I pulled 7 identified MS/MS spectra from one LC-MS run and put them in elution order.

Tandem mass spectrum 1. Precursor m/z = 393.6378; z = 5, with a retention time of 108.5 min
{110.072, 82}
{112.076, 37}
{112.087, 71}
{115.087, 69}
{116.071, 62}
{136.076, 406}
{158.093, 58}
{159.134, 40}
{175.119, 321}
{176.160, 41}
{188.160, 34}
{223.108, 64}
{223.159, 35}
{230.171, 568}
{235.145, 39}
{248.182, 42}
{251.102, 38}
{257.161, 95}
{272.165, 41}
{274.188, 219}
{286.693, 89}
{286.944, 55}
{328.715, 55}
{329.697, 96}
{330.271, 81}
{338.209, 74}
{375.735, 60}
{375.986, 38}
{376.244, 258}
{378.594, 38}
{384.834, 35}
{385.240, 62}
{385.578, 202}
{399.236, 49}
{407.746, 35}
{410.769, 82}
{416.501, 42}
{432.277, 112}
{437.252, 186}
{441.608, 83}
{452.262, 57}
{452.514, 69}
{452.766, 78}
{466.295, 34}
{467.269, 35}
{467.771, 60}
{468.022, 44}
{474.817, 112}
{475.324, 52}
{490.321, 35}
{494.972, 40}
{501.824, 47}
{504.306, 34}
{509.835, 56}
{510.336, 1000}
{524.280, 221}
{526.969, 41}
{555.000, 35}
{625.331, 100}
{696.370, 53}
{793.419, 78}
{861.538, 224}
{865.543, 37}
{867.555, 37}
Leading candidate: [TMT6plex]-RSGQRK[TMT6plex]PATSYVR
Assignment confidence: secure, 99%
Not ruled out: none found
Matched intensity: 40%
Cleavages seen: 10 of 12
Protein: Large ribosomal subunit protein eL28 (Rpl28, P41105)
Residues: 67-79
Species: Mus musculus
Measured neutral mass: 1963.153 Da
Matched peaks:
175.119	y1
274.188	y2
437.252	y3
524.280	y4
625.331	y5
696.370	y6
793.419	y7
526.969	y12 3+
329.697	b4 2+
407.746	b5 2+
272.165	b5 3+
158.093	y1-NH3
257.161	y2-NH3
399.236	b5-NH3 2+
112.087	imm. R-NH3
136.076	imm. Y
230.171	intact tag

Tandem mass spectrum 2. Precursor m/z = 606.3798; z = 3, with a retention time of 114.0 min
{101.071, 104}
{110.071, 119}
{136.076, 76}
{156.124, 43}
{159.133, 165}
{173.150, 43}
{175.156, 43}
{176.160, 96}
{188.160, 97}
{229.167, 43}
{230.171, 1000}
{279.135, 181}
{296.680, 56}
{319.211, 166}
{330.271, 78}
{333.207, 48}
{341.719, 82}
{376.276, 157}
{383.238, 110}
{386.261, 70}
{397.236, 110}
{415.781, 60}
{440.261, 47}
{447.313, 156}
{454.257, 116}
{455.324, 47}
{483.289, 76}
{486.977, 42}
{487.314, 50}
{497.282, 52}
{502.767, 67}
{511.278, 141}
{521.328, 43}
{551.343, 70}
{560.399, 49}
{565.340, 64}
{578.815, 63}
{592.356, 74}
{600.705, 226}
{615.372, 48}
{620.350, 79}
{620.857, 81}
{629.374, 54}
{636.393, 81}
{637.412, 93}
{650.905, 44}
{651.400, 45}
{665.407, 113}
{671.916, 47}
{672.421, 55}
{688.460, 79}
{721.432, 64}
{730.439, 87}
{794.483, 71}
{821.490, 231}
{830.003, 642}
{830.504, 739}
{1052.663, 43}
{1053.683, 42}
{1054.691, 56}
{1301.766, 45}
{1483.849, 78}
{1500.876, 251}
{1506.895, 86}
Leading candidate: [TMT6plex]-EK[TMT6plex]RQEQIAK[TMT6plex]
Assignment confidence: probable, 90%
Not ruled out: none found
Matched intensity: 29%
Cleavages seen: 6 of 8
Protein: Small ribosomal subunit protein eS6 (Rps6, P62754)
Residues: 222-230
Species: Mus musculus
Measured neutral mass: 1816.118 Da
Matched peaks:
376.276	y1
447.313	y2
560.399	y3
688.460	y4
551.343	y7 2+
486.977	y8 3+
565.340	b5 2+
629.374	b6 2+
721.432	b8 2+
620.857	b6-NH3 2+
600.705	precursor-NH3 3+
101.071	imm. Q
230.171	intact tag
487.314	y8 3+ M+1

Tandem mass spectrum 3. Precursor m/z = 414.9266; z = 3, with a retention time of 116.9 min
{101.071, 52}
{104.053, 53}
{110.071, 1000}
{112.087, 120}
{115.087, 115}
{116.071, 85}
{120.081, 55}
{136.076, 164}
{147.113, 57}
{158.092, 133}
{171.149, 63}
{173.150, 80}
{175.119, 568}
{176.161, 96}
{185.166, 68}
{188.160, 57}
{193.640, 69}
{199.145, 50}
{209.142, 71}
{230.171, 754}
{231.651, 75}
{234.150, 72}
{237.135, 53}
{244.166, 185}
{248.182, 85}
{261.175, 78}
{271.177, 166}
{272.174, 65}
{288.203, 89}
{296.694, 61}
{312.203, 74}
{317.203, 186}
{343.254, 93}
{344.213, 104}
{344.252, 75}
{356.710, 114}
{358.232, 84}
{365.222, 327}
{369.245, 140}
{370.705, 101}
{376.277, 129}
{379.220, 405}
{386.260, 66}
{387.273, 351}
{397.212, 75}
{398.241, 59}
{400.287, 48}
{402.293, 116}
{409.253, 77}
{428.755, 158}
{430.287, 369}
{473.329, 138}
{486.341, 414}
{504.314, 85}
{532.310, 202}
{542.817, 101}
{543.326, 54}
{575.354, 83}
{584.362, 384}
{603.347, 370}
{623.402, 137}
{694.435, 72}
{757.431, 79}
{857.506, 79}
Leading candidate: [TMT6plex]-RYAHVVLR
Assignment confidence: secure, 99%
Not ruled out: none found
Matched intensity: 58%
Cleavages seen: 7 of 7
Measured neutral mass: 1241.758 Da
Matched peaks:
175.119	y1
288.203	y2
387.273	y3
486.341	y4
623.402	y5
312.203	y5 2+
694.435	y6
857.506	y7
193.640	b1 2+
757.431	b4
379.220	b4 2+
428.755	b5 2+
158.092	y1-NH3
271.177	y2-NH3
532.310	b2-NH3
603.347	b3-NH3
370.705	b4-NH3 2+
409.253	precursor-NH3 3+
171.149	internal VV-CO
199.145	internal VV
209.142	internal HV-CO
237.135	internal HV
110.071	imm. H
112.087	imm. R-NH3
136.076	imm. Y
230.171	intact tag

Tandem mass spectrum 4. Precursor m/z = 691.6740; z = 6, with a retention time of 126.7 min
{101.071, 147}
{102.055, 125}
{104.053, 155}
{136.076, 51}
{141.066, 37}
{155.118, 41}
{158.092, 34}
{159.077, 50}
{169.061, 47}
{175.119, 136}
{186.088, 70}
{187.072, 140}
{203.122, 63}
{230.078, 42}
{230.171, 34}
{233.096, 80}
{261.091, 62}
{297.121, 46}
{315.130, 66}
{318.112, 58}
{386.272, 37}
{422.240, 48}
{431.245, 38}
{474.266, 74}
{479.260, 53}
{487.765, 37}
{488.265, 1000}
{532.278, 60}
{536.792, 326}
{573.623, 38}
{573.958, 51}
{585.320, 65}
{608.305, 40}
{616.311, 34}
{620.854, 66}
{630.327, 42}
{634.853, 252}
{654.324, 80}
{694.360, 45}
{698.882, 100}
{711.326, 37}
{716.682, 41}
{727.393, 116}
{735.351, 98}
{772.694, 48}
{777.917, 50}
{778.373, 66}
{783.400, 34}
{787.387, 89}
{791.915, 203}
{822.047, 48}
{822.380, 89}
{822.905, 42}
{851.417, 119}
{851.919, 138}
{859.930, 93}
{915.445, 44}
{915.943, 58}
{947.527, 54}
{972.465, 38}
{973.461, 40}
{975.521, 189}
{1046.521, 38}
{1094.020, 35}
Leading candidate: [TMT6plex]-RPQYSNPPVQGEVMEGADNQGAGEQGRPVRQNMYR
Assignment confidence: secure, 99%
Not ruled out: none found
Matched intensity: 91%
Cleavages seen: 18 of 34
Protein: Y-box-binding protein 1 (Ybx1, P62960)
Residues: 203-237
Species: Mus musculus
Measured neutral mass: 4144.000 Da
Matched peaks:
175.119	y1
711.326	y5
532.278	y8 2+
859.930	y15 2+
573.623	y15 3+
616.311	y16 3+
654.324	y17 3+
735.351	y20 3+
778.373	y21 3+
822.047	y22 3+
386.272	b1
431.245	b5 2+
975.521	b6
488.265	b6 2+
536.792	b7 2+
585.320	b8 2+
634.853	b9 2+
698.882	b10 2+
727.393	b11 2+
791.915	b12 2+
158.092	y1-NH3
1046.521	y8-NH3
630.327	y10-NH3 2+
694.360	y11-NH3 2+
787.387	y13-NH3 2+
822.905	y14-NH3 2+
851.417	y15-NH3 2+
915.445	y16-NH3 2+
972.465	y17-NH3 2+
1094.020	y20-NH3 2+
422.240	b5-H2O 2+
479.260	b6-H2O 2+
783.400	b12-NH3 2+
947.527	a6
159.077	internal GE-CO
169.061	internal GE-H2O
186.088	internal QG
187.072	internal GE
230.078	internal DN
233.096	internal ME-CO
261.091	internal ME
297.121	internal QGE-H2O
315.130	internal QGE
318.112	internal MEG
608.305	internal PPVQGE
101.071	imm. Q
102.055	imm. E
104.053	imm. M
136.076	imm. Y
230.171	intact tag
573.958	y15 3+ M+1
822.380	y22 3+ M+1
851.919	y15-NH3 2+ M+1
915.943	y16-NH3 2+ M+1

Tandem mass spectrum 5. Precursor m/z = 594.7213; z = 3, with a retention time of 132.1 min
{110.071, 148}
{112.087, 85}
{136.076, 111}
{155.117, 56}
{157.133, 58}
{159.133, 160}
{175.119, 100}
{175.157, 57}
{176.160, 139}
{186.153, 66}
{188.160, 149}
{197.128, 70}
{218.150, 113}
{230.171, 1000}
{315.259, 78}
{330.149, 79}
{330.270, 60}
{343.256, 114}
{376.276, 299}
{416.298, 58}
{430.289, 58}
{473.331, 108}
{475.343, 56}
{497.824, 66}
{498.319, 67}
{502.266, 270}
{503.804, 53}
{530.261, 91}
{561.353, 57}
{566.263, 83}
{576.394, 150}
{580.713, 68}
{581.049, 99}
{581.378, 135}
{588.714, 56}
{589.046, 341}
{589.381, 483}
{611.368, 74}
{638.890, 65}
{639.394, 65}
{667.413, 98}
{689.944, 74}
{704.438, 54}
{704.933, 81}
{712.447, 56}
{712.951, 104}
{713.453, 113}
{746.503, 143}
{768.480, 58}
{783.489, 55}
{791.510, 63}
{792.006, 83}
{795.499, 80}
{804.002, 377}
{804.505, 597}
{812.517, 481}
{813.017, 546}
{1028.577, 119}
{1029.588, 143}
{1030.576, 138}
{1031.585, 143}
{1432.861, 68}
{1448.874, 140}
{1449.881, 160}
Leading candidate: [TMT6plex]-IQRGPVRGISIK[TMT6plex]
Assignment confidence: probable, 90%
Not ruled out: none found
Matched intensity: 32%
Cleavages seen: 4 of 11
Protein: Small ribosomal subunit protein eS17 (Rps17, P63276)
Residues: 61-72
Species: Mus musculus
Measured neutral mass: 1781.142 Da
Matched peaks:
376.276	y1
576.394	y3
746.503	y5
343.256	b1
667.413	b4-NH3
638.890	b10-NH3 2+
315.259	a1
588.714	precursor-H2O 3+
589.046	precursor-NH3 3+
112.087	imm. R-NH3
230.171	intact tag
589.381	precursor-NH3 3+ M+1
639.394	b10-NH3 2+ M+1

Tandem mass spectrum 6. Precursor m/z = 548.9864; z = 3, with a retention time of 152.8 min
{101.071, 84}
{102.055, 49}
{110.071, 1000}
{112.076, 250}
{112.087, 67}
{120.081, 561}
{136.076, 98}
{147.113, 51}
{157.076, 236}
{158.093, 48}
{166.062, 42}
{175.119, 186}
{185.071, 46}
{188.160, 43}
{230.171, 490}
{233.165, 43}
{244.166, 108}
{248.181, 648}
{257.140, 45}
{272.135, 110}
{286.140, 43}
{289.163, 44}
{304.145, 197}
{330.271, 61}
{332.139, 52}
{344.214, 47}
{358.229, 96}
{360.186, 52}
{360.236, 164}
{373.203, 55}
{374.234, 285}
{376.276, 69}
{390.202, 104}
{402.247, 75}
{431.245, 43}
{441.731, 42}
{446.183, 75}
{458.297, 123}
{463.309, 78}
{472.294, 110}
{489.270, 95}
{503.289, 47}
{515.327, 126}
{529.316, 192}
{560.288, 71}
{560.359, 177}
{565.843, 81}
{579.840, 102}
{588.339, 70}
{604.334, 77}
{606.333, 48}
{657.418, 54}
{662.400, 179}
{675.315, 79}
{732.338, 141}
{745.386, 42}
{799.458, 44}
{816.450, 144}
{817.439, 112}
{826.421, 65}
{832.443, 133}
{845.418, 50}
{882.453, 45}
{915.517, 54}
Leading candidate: [TMT6plex]-C[Carbamidomethyl]LTIDVGPPSK[TMT6plex]
Assignment confidence: probable, 90%
Not ruled out: none found
Matched intensity: 15%
Cleavages seen: 8 of 10
Protein: Spliceosome associated factor 3, U4/U6 recycling protein (Sart3, Q9JLI8)
Residues: 670-680
Species: Mus musculus
Measured neutral mass: 1643.937 Da
Matched peaks:
376.276	y1
463.309	y2
560.359	y3
657.418	y4
390.202	b1
503.289	b2
604.334	b3
832.443	b5
230.171	intact tag

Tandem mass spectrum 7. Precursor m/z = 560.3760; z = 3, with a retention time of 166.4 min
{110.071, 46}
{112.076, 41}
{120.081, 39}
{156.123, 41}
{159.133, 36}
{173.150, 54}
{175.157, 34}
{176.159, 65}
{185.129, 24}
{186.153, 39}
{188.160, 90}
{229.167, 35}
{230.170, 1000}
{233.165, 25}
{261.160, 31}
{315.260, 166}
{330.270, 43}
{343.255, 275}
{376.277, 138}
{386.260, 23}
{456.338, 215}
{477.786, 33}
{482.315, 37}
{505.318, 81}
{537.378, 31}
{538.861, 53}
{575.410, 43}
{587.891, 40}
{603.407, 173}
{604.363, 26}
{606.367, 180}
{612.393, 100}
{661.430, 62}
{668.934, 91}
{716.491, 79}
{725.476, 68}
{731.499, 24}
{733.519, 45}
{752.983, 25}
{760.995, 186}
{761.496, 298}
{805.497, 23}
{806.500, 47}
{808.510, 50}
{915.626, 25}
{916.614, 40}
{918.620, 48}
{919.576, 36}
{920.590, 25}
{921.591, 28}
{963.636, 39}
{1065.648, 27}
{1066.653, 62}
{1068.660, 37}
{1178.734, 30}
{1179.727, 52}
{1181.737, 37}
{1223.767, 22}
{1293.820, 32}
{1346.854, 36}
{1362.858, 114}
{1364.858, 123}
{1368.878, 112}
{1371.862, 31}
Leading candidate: [TMT6plex]-LLFLK[TMT6plex]TEK[TMT6plex]
Assignment confidence: secure, 99%
Not ruled out: none found
Matched intensity: 53%
Cleavages seen: 7 of 7
Protein: Ribosomal L1 domain-containing protein 1 (Rsl1d1, Q8BVY0)
Residues: 249-256
Species: Mus musculus
Measured neutral mass: 1678.106 Da
Matched peaks:
376.277	y1
505.318	y2
606.367	y3
482.315	y4 2+
538.861	y5 2+
1223.767	y6
612.393	y6 2+
668.934	y7 2+
343.255	b1
456.338	b2
603.407	b3
716.491	b4
537.378	b5 2+
315.260	a1
575.410	a3
731.499	internal LFLK[TMT6plex]
120.081	imm. F
230.170	intact tag

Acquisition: Species sampled: Mus musculus. Conditions of this sample: strain: C3H/10T1/2; material: cell lysate; extract: 4xS1m aptamer RNA pulldown, RNase A eluate. The protease used was trypsin. Note that the data were acquired on LTQ Orbitrap Elite with HCD fragmentation.